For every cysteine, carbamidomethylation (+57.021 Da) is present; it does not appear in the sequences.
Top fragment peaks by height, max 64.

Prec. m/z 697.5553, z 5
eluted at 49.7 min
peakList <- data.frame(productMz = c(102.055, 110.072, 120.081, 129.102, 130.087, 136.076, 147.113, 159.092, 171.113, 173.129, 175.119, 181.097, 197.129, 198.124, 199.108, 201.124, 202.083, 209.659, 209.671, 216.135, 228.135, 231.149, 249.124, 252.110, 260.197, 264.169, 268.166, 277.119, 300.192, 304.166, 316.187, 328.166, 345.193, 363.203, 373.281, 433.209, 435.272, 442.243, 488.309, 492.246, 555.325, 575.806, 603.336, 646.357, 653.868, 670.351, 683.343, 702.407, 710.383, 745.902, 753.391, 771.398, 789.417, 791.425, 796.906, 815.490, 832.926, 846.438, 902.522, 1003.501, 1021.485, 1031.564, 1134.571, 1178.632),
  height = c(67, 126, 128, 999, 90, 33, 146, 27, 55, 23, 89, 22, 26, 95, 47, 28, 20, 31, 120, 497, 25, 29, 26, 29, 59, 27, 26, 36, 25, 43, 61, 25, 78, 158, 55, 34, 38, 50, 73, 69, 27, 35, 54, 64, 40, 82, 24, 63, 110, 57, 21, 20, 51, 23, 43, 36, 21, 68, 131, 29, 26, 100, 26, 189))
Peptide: LRGDLDTETLNHINAENSAQSLREELEFLR (highly likely, 90%)
Calculated mass: 3482.7390 Da
Explained intensity: 23%
Backbone bonds with an ion: 14 of 29
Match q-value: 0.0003
Measured neutral mass: 3482.740 Da
Annotated peaks:
- imm(E), 102.06
- imm(H), 110.07
- imm(F), 120.08
- y1, 175.12
- y3, 435.27
- b4, 442.24
- b9-H2O^2, 492.25
- b5, 555.33
- y10^2, 646.36
- b6, 670.35
- b12^2, 683.34
- y11^2, 710.38
- y12^2, 745.90
- b7-H2O, 753.39
- b7, 771.40
- y13^2, 789.42
- b14^2, 796.91
- y14^2, 846.44
- y17^2, 1003.50
Likely interfering peptide: SKFESLVDDLIK [z=2] - y1 147.11, b2 216.14, y2 260.20, b3 363.20, y3 373.28, y4 488.31, y5 603.34, y6 702.41, b7 791.43, y7 815.49, y8 902.52, b9 1021.49, y9 1031.56, b10 1134.57, y10 1178.63

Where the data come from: organism=Macrostomum lignano. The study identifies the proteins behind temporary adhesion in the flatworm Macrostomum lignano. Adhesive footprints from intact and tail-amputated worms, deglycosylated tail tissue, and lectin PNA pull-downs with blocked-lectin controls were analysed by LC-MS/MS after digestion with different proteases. Sample details: strain: DV1. The enzyme used for digestion was trypsin. MS2 spectra: HCD, acquired on Q Exactive.